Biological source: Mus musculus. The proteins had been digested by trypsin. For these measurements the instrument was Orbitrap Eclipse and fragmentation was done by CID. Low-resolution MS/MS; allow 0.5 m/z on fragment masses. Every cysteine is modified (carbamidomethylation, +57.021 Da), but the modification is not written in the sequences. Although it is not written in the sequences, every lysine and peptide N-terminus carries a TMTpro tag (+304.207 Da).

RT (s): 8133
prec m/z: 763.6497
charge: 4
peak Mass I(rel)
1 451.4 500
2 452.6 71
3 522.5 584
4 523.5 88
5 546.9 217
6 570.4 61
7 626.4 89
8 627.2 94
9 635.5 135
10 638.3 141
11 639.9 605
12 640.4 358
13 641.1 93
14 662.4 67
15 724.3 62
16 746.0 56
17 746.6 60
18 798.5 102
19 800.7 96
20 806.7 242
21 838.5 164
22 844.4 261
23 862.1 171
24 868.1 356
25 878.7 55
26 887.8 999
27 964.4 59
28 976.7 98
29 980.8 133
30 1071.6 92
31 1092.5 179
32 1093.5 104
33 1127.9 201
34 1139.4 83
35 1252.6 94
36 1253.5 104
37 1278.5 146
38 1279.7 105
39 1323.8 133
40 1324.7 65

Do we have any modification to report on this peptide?
No, none to report.

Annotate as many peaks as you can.
451.4: y1; 522.5: y2; 635.5: y3; 798.5: y4; 887.8: y13²⁺; 980.8: y14²⁺; 638.3: b2; 964.4: b5; 1092.5: b6; 546.9: b6²⁺; 1278.5: b7; 639.9: b7²⁺; 1127.9: b16²⁺; 878.7: y13-H2O²⁺; 523.5: y2 isotope; 1093.5: b6 isotope; 1279.7: b7 isotope

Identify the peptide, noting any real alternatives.
FWPTQQWPAEDTDYAIYLAK
Estimated probability: 0.99

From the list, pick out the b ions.
b2, b5, b6, b7 and b16.